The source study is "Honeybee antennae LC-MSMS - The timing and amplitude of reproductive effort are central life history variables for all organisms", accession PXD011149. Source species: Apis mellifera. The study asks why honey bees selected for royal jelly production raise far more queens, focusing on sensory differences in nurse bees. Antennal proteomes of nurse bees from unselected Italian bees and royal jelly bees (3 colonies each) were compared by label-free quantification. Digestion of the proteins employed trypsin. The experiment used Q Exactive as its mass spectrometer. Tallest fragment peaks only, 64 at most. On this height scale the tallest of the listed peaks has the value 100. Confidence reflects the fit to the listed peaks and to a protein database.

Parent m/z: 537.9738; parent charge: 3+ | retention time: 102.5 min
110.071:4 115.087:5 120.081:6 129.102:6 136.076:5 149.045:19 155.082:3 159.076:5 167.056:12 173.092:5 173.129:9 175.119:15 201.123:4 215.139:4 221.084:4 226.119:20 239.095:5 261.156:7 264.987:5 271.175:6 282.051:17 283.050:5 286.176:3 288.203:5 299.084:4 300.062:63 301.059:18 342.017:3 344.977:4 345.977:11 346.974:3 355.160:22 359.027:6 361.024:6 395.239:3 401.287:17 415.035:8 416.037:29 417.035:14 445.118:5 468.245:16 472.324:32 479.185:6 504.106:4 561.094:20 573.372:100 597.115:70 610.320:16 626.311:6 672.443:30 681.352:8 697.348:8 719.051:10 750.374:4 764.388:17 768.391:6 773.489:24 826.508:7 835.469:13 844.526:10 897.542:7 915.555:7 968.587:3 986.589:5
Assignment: ASPQEIAAATVTALLR, confident, 99%
Modified residues: none | Molecular formula: C70H122N20O23 | Monoisotopic mass: 1610.8992 Da | Mass error: +0.2 ppm | Explained intensity: 43% | Backbone bonds with an ion: 11 of 15 | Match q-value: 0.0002 | From protein: Fructose-bisphosphate aldolase (LOC550785, A0A7M7R9E8) | Protein positions: 246-261 | Neutral mass: 1610.900 Da | Order not shown by the fragments: A1-S2, P3-I6
Peak labels: 159.076 is b2; 175.119 is y1; 271.175 is y2-NH3; 286.176 is int(TAL); 288.203 is y2; 355.160 is int(PQE); 401.287 is y3; 468.245 is int(PQEI); 472.324 is y4; 573.372 is y5; 610.320 is int(PQEIAA); 626.311 is b6; 672.443 is y6; 697.348 is b7; 750.374 is b8-H2O; 768.391 is b8; 773.489 is y7; 826.508 is y8-H2O; 844.526 is y8; 897.542 is y9-H2O; 915.555 is y9; 968.587 is y10-H2O; 986.589 is y10